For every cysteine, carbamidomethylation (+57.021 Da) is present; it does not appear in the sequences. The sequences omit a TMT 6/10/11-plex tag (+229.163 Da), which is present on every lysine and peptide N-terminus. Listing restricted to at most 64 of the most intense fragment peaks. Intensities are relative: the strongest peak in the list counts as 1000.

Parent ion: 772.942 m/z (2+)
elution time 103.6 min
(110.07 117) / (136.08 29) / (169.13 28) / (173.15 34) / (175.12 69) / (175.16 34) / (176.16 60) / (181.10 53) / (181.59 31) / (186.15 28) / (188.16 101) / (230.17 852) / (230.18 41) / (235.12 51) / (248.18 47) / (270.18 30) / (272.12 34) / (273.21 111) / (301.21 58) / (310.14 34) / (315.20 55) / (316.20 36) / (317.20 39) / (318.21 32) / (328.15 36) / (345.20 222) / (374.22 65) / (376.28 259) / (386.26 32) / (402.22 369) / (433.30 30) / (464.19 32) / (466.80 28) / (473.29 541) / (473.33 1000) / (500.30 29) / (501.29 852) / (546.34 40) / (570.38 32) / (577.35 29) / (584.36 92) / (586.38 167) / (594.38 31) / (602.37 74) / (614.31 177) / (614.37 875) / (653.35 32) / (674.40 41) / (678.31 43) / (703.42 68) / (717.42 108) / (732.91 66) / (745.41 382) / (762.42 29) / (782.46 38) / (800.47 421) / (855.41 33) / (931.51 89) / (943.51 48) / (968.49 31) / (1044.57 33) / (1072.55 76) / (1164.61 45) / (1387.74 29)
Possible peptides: {"DGVLMPTEPK": 0.99}
Mods: only the fixed ones
Calculated monoisotopic mass: 1543.8686 Da
Explained intensity: 78%
Stretches of unproven order: none
Peak annotations: {"y1": 376.28, "y2": 473.33, "y3": 602.37, "y4": 703.42, "y5": 800.47, "y6": 931.51, "b1": 345.20, "b2": 402.22, "b3": 501.29, "b4": 614.37, "b5": 745.41, "b7": 943.51, "b8": 1072.55, "y3-H2O": 584.36, "y5-H2O": 782.46, "a1": 317.20, "a2": 374.22, "a3": 473.29, "a4": 586.38, "a5": 717.42, "a8": 1044.57, "internal GVL": 270.18, "internal PTE-H2O": 310.14, "internal PTE": 328.15, "whole tag": 230.17}

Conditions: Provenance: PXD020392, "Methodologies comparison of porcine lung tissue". Species sampled: Sus scrofa domesticus. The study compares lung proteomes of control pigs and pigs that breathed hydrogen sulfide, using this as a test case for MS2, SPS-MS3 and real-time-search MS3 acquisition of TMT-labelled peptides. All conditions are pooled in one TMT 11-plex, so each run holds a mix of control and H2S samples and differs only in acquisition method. For digestion, trypsin was used. Spectra were acquired by HCD fragmentation; the instrument was Orbitrap Fusion Lumos.